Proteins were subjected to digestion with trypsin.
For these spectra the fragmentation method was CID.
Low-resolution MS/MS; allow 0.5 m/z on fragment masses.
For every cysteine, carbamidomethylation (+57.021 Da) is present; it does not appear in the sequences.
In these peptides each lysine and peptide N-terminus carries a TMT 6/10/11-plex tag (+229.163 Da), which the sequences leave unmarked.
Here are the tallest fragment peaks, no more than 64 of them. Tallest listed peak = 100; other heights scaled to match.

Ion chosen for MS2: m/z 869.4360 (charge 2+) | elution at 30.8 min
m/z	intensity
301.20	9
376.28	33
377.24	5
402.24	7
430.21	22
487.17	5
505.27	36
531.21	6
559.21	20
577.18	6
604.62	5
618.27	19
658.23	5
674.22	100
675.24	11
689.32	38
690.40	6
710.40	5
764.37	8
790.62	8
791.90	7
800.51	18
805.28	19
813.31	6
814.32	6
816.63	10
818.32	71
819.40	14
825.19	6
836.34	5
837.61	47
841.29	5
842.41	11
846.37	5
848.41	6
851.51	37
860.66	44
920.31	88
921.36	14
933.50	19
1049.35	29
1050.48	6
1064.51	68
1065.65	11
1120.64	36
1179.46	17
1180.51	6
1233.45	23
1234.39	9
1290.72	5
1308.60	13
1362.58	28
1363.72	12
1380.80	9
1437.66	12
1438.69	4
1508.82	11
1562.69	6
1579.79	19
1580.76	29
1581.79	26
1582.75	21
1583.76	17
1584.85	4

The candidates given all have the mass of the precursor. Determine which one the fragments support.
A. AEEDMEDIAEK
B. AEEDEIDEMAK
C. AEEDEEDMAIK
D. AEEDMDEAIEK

AEEDMDEAIEK, labeled D.

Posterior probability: 99%
Marked peaks: 301.20 is b1; 376.28 is y1; 377.24 is y1 iso1; 402.24 is a2; 430.21 is b2; 487.17 is y2-H2O; 505.27 is y2; 531.21 is a3; 559.21 is b3; 618.27 is y3; 674.22 is b4; 675.24 is b4 iso1; 689.32 is y4; 690.40 is y4 iso1; 710.40 is y10-H2O++; 805.28 is b5; 818.32 is y5; 819.40 is y5 iso1; 860.66 is prec-H2O++; 920.31 is b6; 921.36 is b6 iso1; 933.50 is y6; 1049.35 is b7; 1050.48 is b7 iso1; 1064.51 is y7; 1065.65 is y7 iso1; 1179.46 is y8; 1180.51 is y8 iso1; 1233.45 is b9; 1234.39 is b9 iso1; 1308.60 is y9; 1362.58 is b10; 1363.72 is b10 iso1; 1437.66 is y10; 1438.69 is y10 iso1